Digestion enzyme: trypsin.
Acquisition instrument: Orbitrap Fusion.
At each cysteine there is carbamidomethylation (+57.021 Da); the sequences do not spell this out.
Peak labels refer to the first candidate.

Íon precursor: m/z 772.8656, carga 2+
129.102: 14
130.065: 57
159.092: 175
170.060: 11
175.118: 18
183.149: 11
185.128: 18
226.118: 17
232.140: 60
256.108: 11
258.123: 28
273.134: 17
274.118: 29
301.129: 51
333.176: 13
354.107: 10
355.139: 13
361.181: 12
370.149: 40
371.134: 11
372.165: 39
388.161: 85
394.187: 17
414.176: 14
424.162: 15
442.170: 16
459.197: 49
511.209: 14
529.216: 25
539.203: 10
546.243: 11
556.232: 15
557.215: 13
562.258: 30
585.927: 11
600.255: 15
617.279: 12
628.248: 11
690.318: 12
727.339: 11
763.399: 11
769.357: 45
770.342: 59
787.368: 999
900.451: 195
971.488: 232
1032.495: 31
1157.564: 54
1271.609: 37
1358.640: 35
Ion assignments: 159.092 -> imm. W, 175.118 -> y1, 185.128 -> internal AI, 226.118 -> internal PQ, 232.140 -> y2, 256.108 -> b2-18, 258.123 -> internal WA, 273.134 -> internal NW-28, 274.118 -> b2, 301.129 -> internal NW, 361.181 -> y3, 370.149 -> b3-18, 371.134 -> b3-17, 372.165 -> internal NWA, 388.161 -> b3, 394.187 -> y7^2, 459.197 -> internal SNWA, 556.232 -> b4-18, 557.215 -> b4-17, 562.258 -> y5, 628.248 -> b5-17, 690.318 -> y6, 769.357 -> y7-18, 770.342 -> y7-17, 787.368 -> y7, 900.451 -> y8, 971.488 -> y9, 1157.564 -> y10, 1271.609 -> y11, 1358.640 -> y12
What it could be:
  WSNWAIPQSNEGR, 99%
Modifications: none
Explained intensity: 88%
Bond coverage: 11 of 12
Observed mass: 1543.717 Da
Residues the ladder does not order: S9-N10